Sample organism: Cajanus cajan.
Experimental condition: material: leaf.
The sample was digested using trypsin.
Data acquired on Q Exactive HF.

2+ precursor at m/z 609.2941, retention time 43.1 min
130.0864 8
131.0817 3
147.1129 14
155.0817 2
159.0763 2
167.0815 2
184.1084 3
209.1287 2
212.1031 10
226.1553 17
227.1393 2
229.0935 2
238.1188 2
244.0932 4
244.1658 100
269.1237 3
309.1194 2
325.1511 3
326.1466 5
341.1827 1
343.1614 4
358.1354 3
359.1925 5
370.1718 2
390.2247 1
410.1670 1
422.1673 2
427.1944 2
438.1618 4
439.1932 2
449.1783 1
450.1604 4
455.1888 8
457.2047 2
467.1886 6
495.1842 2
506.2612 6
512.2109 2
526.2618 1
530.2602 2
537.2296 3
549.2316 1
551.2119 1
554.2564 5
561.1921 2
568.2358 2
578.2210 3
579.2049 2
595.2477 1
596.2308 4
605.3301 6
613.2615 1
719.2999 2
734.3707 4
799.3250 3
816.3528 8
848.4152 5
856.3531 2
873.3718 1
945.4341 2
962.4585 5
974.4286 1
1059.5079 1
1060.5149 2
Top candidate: TGPNNEVFDPK
Match probability: 99%
Next best: n/a
Modified residues: none | Chemical formula: C53H80N14O19 | Backbone bonds with an ion: 9 of 10
Peak identities: {"130.0864": "y1-NH3", "131.0817": "a2", "147.1129": "y1", "155.0817": "internal-GP", "159.0763": "b2", "184.1084": "internal-PN-CO", "212.1031": "internal-PN", "226.1553": "y2-H2O", "227.1393": "y2-NH3", "229.0935": "internal-NN", "238.1188": "b3-H2O", "244.0932": "internal-NE", "244.1658": "y2", "269.1237": "internal-GPN", "325.1511": "internal-NEV-H2O", "326.1466": "internal-PNN", "341.1827": "y3-H2O", "343.1614": "internal-NEV", "358.1354": "internal-NNE", "359.1925": "y3", "370.1718": "b4", "455.1888": "internal-PNNE", "457.2047": "internal-NNEV", "467.1886": "b5-NH3", "506.2612": "y4", "530.2602": "y9++", "554.2564": "internal-PNNEV", "595.2477": "b6-H2O", "596.2308": "b6-NH3", "605.3301": "y5", "613.2615": "b6", "734.3707": "y6", "848.4152": "y7", "945.4341": "y8-NH3", "962.4585": "y8", "974.4286": "b9", "1059.5079": "y9", "1060.5149": "y9 iso1"}